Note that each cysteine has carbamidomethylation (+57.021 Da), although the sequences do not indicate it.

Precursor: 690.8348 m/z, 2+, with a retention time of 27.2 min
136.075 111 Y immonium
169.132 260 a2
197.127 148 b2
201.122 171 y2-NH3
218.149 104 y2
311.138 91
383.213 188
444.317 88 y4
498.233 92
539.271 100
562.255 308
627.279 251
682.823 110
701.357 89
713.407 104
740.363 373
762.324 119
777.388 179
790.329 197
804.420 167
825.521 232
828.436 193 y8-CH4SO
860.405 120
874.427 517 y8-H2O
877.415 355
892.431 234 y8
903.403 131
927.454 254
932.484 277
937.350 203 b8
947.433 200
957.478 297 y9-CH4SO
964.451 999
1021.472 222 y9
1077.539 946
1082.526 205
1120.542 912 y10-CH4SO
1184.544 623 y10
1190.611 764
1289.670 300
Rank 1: PVYEDAM(ox)DLIAK, 80%; anything else, 20%

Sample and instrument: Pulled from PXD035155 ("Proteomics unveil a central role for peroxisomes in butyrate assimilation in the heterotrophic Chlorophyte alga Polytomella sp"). This sample is of Polytomella sp. SAG 198.80 origin. Proteins were cut into peptides with trypsin. Data were collected on Q Exactive HF.